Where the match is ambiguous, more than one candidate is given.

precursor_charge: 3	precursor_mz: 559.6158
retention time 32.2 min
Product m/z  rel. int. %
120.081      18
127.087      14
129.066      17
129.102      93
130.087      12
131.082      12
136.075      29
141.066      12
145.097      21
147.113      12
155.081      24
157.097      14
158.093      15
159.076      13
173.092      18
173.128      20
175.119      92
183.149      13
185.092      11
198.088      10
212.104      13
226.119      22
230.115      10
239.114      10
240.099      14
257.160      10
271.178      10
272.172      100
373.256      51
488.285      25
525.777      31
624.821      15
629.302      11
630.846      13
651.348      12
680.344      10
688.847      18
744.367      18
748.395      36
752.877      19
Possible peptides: {"ATQQSERQPYDVVR": "99%"}
Elemental formula: C70H113N23O25; Calculated monoisotopic mass: 1675.8278 Da; Intensity explained: 50%; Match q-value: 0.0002; Residues whose order the peaks leave open: A1-T2, S5-Q8
Ion assignments: 136.075 = imm Y, 145.097 = a2, 155.081 = b2-H2O, 158.093 = y1-NH3, 173.092 = b2, 175.119 = y1, 212.104 = internal TQ-H2O, 226.119 = internal QP, 230.115 = internal TQ, 257.160 = y2-NH3, 373.256 = y3, 488.285 = y4, 624.821 = y10 2+, 651.348 = y5, 680.344 = y11-NH3 2+, 688.847 = y11 2+, 744.367 = y12-NH3 2+, 748.395 = y6, 752.877 = y12 2+

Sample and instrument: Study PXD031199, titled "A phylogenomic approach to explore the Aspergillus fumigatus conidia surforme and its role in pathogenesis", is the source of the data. Conditions of this sample: material: conidial surface peptides (trypsin shaving); medium: potato dextrose agar. Digested with trypsin. The mass spectrometer was Q Exactive HF.